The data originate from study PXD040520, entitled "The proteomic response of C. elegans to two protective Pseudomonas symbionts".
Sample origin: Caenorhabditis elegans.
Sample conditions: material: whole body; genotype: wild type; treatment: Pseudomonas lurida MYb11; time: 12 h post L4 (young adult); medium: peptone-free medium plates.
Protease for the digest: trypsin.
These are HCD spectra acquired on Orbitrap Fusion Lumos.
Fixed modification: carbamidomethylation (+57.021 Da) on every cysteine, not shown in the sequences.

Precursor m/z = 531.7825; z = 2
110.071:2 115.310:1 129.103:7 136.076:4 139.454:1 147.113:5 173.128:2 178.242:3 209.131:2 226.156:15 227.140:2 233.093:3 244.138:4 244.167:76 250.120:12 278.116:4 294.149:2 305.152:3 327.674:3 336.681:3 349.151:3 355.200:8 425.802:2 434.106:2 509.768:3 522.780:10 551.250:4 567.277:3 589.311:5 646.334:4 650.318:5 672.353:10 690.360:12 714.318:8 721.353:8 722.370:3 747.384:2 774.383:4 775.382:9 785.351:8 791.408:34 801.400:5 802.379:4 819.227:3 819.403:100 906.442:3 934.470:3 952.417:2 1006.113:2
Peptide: RFSPTTEPK
Conf.: secure, 99%
Lower-ranked matches: nothing close
Modifications: none | Molecular formula: C47H75N13O15 | Monoisotopic mass: 1061.5506 Da | Precursor error: -0.1 ppm | Bonds covered: 5 of 8 | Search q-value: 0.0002 | Protein: Glutathione peroxidase 2 (gpx-2, O62327) | Protein positions: 141-149 | Species: Caenorhabditis elegans | Order taken from the database: R1-S3, P4-T5
Explained peaks:
  147.11 y1
  244.17 y2
  672.35 y6
  336.68 y6²⁺
  589.31 b5
  690.36 b6
  819.40 b7
  129.10 y1-H2O
  226.16 y2-H2O
  227.14 y2-NH3
  355.20 y3-H2O
  327.67 y6-H2O²⁺
  801.40 b7-H2O
  802.38 b7-NH3
  791.41 a7
  522.78 p-H2O²⁺
Another precursor seems to contribute: NYAYGEAM(ox)K (2+, m/z 531.73): b2 278.12, y2 294.15, b3 349.15, y5 551.25, y6 714.32, y7 785.35